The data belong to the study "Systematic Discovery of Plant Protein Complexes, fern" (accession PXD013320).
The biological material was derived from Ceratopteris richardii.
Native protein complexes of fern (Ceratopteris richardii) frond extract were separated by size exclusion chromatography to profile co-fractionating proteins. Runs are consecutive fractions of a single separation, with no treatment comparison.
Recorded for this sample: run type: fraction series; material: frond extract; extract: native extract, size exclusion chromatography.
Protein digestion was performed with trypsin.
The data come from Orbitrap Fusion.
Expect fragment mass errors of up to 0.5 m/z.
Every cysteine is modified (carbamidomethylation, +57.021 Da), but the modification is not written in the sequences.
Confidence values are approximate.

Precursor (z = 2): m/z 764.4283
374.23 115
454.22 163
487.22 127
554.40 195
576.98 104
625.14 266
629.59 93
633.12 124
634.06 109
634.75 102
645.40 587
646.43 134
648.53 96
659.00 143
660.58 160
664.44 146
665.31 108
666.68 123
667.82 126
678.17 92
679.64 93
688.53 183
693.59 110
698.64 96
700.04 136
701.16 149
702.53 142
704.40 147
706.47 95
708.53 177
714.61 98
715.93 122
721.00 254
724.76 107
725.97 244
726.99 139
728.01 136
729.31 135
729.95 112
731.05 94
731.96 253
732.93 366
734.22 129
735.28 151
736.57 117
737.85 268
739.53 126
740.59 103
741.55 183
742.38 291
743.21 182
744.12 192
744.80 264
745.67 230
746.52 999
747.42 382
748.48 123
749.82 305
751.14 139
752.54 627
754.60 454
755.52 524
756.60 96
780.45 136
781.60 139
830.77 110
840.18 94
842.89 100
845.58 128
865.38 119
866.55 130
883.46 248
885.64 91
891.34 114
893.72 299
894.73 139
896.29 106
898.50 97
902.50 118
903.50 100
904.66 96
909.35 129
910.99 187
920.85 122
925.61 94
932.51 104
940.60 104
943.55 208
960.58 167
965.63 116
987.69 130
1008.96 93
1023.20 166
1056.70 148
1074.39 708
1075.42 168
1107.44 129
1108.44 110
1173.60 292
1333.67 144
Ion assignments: 374.23 y4 | 487.22 y5 +L | 645.40 y7 +GT | 845.58 y9 +TV | 960.58 y10 +D | 1074.39 y11 +N | 1173.60 y12 +V | 454.22 b5 | 883.46 b9 | 940.60 b10 +G | 865.38 b9-H2O | 755.52 precursor-H2O²⁺ | 646.43 y7 iso1 | 1075.42 y11 iso1
Top hit: VAALVNDTVGTLAGAR
Match probability: 99%
Intensity explained: 20%
Protein match: Phosphotransferase (KP509_28G052900, A0A8T2RC88)
Stretches of unproven order: V1-L4, T8-V9, A13-R16